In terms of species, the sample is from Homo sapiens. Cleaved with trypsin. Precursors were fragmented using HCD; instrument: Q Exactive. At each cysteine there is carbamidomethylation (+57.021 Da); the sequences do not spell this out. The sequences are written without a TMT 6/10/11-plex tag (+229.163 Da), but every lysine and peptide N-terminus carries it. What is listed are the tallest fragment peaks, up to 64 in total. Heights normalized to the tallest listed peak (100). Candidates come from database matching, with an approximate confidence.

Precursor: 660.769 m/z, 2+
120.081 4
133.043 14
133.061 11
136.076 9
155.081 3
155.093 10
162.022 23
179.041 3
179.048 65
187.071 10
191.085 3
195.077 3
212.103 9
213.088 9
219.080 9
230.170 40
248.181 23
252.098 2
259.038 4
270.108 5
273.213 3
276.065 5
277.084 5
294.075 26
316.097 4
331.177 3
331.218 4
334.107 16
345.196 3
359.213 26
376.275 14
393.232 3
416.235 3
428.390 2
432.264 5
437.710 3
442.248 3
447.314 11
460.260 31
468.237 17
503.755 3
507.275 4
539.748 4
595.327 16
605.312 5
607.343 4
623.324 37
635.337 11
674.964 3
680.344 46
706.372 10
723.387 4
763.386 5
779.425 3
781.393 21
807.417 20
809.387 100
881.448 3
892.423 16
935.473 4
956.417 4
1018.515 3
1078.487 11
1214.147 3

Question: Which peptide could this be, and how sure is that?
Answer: ETYGEM[Oxidation]ADC (confidence 99%)

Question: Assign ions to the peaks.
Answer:
b5: 809.39
y1: 179.05
b4: 680.34
whole tag: 230.17
b3: 623.32
b2: 460.26
y2: 294.08
b1: 359.21
a5: 781.39
a3: 595.33
int GEM[Oxidation]: 334.11
b6-64: 892.42
C(cam) immonium: 133.04
b8-64: 1078.49
int GE: 187.07
int M[Oxidation]A: 219.08
Y immonium: 136.08
b3-18: 605.31
a2: 432.26
y2-18: 276.07
int EM[Oxidation]: 277.08
a1: 331.22
b6: 956.42
int GEM[Oxidation]-18: 316.10
int M[Oxidation]A-28: 191.09
b2-18: 442.25

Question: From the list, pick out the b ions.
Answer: b1, b2, b3, b4, b5 and b6.

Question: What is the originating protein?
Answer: Albumin (ALB, P02768), residues 106 to 114.

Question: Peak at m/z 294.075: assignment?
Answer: The peak at m/z 294.075 is assigned to y2, which represents the last 2 residues (DC), charge 1+.